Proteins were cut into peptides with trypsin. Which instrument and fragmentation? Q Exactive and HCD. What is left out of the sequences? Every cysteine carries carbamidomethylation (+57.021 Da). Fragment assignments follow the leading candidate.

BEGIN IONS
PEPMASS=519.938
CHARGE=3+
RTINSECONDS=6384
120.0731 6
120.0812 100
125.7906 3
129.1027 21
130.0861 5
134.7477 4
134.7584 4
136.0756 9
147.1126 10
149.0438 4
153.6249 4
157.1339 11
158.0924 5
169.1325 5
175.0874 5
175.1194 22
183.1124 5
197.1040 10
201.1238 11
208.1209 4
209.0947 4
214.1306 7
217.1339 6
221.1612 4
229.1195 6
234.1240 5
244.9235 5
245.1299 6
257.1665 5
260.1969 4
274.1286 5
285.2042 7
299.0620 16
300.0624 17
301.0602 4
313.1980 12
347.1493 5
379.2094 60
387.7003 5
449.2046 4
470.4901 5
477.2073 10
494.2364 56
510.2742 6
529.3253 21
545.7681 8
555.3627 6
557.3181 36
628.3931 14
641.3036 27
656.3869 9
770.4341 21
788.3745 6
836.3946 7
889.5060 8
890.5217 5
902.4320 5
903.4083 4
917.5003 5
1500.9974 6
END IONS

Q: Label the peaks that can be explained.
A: 175.1194 y1 +R, 379.2094 y3 +GF, 494.2364 y4 +D, 641.3036 y5 +F, 788.3745 y6 +F, 214.1306 b2 +GR, 313.1980 b3 +V, 557.3181 b5 +PF, 656.3869 b6 +V, 770.4341 b7 +N, 917.5003 b8 +F, 158.0924 y1-17, 477.2073 y4-17, 197.1040 b2-17, 285.2042 a3, 529.3253 a5, 628.3931 a6, 889.5060 a8, 217.1339 internal PF-28, 245.1299 internal PF, 120.0812 immonium F

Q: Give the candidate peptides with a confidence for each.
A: GRVPFVNFFDGFR
Confidence in the match: 0.99